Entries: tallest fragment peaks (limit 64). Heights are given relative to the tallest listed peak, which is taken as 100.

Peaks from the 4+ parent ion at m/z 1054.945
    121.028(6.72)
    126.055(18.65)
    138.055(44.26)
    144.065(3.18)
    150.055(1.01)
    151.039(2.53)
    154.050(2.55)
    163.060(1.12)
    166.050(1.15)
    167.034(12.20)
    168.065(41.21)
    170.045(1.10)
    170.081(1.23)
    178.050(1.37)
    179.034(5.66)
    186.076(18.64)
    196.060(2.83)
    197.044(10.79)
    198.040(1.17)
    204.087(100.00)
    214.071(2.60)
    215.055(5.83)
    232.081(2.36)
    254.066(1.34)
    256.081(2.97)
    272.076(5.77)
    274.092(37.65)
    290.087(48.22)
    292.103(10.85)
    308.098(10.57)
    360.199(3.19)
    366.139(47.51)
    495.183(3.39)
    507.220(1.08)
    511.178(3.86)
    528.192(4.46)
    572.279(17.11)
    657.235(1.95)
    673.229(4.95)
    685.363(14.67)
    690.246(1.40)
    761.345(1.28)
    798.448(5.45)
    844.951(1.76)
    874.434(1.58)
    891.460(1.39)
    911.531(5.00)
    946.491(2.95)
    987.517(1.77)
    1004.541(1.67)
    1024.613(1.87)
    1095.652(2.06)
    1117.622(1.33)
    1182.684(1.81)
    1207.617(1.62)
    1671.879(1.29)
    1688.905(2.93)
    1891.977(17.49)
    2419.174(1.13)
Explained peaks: {"138.055": "oxonium HexNAc fragment", "144.065": "oxonium HexNAc fragment", "168.065": "oxonium HexNAc-2H2O", "186.076": "oxonium HexNAc-H2O", "204.087": "oxonium HexNAc", "274.092": "oxonium NeuAc-H2O", "290.087": "oxonium NeuGc-H2O", "292.103": "oxonium NeuAc", "308.098": "oxonium NeuGc", "360.199": "y(3)", "366.139": "oxonium HexHexNAc", "507.220": "b(5)", "528.192": "oxonium Hex2HexNAc", "572.279": "y(5)", "657.235": "oxonium HexHexNAcNeuAc", "685.363": "y(6)", "761.345": "b(8)-17", "798.448": "y(7)", "844.951": "Y0(2+)", "874.434": "b(9)-17", "891.460": "b(9)", "911.531": "y(8)", "946.491": "Y1(2+)", "987.517": "b(10)-17", "1004.541": "b(10)", "1024.613": "y(9)", "1095.652": "y(10)", "1117.622": "b(11)", "1182.684": "y(11)", "1688.905": "Y0", "1891.977": "Y1", "2419.174": "Y4"}
Candidate peptides:
- YTGN(HexNAc4Hex5NeuAc1NeuGc2)ASALLILPDQGR | probable, 90%
PTMs: an N-glycan of composition HexNAc4Hex5NeuAc1NeuGc2 on N4; Chemical formula: C169H274N28O95; Calculated mass: 4215.7470 Da; Intensity explained: 81%; Source protein: Serine protease inhibitor A3K (Serpina3k, P07759); Protein's organism: Mus musculus; Order not fixed by the main ion series: Y1-A5, P12-D13, Q14-R16

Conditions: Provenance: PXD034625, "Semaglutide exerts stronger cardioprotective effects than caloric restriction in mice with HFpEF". The sample is from Mus musculus. Recorded for this sample: material: blood plasma. The digestion used trypsin. Ions fragmented via HCD.